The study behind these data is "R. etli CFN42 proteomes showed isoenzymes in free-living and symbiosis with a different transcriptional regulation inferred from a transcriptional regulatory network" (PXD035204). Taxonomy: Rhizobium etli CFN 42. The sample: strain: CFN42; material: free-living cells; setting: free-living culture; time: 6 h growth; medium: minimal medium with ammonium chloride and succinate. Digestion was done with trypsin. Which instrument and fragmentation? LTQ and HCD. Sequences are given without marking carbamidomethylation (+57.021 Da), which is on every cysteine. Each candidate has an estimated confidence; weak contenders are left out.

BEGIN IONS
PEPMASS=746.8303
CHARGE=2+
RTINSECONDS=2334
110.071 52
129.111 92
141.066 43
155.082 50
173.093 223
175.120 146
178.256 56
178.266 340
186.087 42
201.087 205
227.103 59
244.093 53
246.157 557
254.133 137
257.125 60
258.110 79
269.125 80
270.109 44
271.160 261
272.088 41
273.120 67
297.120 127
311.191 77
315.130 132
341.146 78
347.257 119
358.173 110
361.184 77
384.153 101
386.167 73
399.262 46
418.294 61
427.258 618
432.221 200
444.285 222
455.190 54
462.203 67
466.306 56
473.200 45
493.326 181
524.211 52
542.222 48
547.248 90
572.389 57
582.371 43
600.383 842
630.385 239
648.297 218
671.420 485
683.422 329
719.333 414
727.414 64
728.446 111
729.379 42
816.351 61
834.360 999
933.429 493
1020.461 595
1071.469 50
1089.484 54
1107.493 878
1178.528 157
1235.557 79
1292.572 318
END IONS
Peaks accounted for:
a2+	173.093
y1+	175.120
int(GGA)	186.087
b2+	201.087
int(EGG)	244.093
y2+	246.157
b3+	258.110
int(GGAS)	273.120
b4-H2O+	297.120
b4+	315.130
a5+	358.173
y3+	361.184
b5+	386.167
y4+	432.221
b6-H2O+	455.190
b6+	473.200
b7-H2O+	542.222
y5+	547.248
y6+	648.297
y7+	719.333
y8-H2O+	816.351
y8+	834.360
y9+	933.429
y10+	1020.461
y11-H2O+	1089.484
y11+	1107.493
y12+	1178.528
y13+	1235.557
y14+	1292.572
Proposed peptides:
  AEGGASSVDATDADAR | near certain, 99%
Molecular formula: C57H93N19O28
Calculated monoisotopic mass: 1491.6437 Da
Precursor mass error: +1.5 ppm
Taxon: Rhizobium etli
Observed mass: 1491.646 Da